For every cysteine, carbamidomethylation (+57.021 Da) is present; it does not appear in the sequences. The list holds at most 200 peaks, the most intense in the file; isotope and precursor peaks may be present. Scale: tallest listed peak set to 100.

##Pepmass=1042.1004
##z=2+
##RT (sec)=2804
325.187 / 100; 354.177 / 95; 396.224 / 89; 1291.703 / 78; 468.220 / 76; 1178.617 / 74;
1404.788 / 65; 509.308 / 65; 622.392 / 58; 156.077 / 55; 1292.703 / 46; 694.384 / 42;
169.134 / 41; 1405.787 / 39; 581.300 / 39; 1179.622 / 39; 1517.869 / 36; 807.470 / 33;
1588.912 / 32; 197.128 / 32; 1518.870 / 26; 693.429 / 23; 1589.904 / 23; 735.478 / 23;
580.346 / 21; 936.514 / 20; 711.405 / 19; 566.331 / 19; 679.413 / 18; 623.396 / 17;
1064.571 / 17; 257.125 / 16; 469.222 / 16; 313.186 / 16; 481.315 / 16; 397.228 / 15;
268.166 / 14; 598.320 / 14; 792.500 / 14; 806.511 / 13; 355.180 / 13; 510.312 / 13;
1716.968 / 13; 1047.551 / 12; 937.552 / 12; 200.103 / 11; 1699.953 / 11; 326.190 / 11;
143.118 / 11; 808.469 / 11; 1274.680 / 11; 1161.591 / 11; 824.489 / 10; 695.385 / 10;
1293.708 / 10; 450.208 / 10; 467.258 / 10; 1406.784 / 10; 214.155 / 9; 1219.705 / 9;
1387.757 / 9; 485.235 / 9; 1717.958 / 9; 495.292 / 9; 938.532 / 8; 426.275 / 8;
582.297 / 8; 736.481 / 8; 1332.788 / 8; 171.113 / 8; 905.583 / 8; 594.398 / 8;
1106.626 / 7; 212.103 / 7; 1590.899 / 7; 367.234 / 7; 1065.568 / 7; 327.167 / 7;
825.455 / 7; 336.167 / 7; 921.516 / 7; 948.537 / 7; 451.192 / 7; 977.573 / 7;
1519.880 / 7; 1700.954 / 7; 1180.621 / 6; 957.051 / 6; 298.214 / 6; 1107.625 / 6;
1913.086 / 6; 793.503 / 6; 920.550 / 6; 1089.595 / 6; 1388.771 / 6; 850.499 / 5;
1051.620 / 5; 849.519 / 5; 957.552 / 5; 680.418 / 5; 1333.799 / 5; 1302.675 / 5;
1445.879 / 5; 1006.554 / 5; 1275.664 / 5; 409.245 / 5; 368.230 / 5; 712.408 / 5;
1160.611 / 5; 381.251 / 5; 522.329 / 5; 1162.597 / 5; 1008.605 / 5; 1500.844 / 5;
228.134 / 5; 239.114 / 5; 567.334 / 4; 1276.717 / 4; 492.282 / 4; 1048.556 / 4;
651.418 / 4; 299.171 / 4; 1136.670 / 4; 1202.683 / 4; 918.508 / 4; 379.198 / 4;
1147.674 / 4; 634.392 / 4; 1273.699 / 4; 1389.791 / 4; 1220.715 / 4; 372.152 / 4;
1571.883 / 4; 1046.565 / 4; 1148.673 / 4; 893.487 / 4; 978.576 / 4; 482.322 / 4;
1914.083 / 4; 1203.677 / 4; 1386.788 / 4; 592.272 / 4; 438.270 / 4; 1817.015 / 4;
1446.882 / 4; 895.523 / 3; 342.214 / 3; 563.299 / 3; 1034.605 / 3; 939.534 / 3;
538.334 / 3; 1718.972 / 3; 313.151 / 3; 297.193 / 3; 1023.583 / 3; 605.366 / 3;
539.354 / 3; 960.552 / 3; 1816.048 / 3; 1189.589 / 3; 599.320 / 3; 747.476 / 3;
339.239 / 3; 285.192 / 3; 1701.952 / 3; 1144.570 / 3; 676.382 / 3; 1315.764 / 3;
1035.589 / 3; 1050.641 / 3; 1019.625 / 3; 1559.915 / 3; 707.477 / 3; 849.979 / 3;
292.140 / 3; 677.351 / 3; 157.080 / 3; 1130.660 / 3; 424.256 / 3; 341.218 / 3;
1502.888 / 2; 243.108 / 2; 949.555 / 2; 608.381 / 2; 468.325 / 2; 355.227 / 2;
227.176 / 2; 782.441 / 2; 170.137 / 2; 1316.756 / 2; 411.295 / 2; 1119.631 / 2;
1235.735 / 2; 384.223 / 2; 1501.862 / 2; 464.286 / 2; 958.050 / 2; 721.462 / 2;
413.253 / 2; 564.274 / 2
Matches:
- AVPVQALLLNQELLLNPTH (confidence 0.99)
Calculated mass: 2082.1837 Da
Cleavages seen: 17 of 18
From protein: Beta-casein (CSN2, P05814)
Protein positions: 190-208
Species: Homo sapiens
Observed mass: 2082.186 Da
Fragment matches: 156.077 y1, 257.125 y2, 354.177 y3, 468.220 y4, 581.300 y5, 694.384 y6, 807.470 y7, 936.514 y8, 1064.571 y9, 1178.617 y10, 1291.703 y11, 1404.788 y12, 1517.869 y13, 1588.912 y14, 1716.968 y15, 1816.048 y16, 1913.086 y17, 957.051 y17(2+), 171.113 b2, 268.166 b3, 367.234 b4, 495.292 b5, 566.331 b6, 679.413 b7, 792.500 b8, 905.583 b9, 1019.625 b10, 1147.674 b11, 1276.717 b12, 1502.888 b14, 239.114 y2-H2O, 336.167 y3-H2O, 450.208 y4-H2O, 451.192 y4-NH3, 563.299 y5-H2O, 564.274 y5-NH3, 676.382 y6-H2O, 918.508 y8-H2O, 1046.565 y9-H2O, 1047.551 y9-NH3, 1160.611 y10-H2O, 1161.591 y10-NH3, 1273.699 y11-H2O, 1274.680 y11-NH3, 1386.788 y12-H2O, 1387.757 y12-NH3, 1500.844 y13-NH3, 1571.883 y14-NH3, 1699.953 y15-NH3, 849.979 y15-H2O(2+), 948.537 y17-NH3(2+), 1130.660 b11-NH3, 143.118 a2, 339.239 a4, 538.334 a6, 651.418 a7, 169.134 int(VP-CO), 197.128 int(VP), 200.103 int(QA), 212.103 int(NP), 227.176 int(LL), 228.134 int(VQ), 243.108 int(NQ), 298.214 int(ALL), 299.171 int(VQA), 313.151 int(NPT), 313.186 int(QAL), 325.187 int(PVQ), 341.218 int(LLN), 372.152 int(NQE), 396.224 int(PVQA), 411.295 int(ALLL), 424.256 int(VPVQ), 438.270 int(LLNP), 485.235 int(LNQE), 509.308 int(PVQAL), 622.392 int(PVQALL), 157.080 y1+i, 170.137 int(VP-CO)+i, 326.190 int(PVQ)+i, 355.180 y3+i, 397.228 int(PVQA)+i, 469.222 y4+i, 510.312 int(PVQAL)+i, 567.334 b6+i, 623.396 int(PVQALL)+i, 680.418 b7+i, 695.385 y6+i, 793.503 b8+i, 808.469 y7+i, 957.552 y17(2+)+i, 958.050 y17(2+)+2i, 1048.556 y9-NH3+i, 1065.568 y9+i, 1148.673 b11+i, 1162.597 y10-NH3+i, 1179.622 y10+i, 1180.621 y10+2i, 1292.703 y11+i, 1293.708 y11+2i, 1388.771 y12-NH3+i, 1405.787 y12+i, 1406.784 y12+2i, 1518.870 y13+i, 1519.880 y13+2i, 1589.904 y14+i, 1590.899 y14+2i, 1700.954 y15-NH3+i, 1701.952 y15-NH3+2i, 1717.958 y15+i, 1718.972 y15+2i, 1914.083 y17+i

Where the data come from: Source species: Homo sapiens. Sample details: material: breast milk. The method of fragmentation was HCD.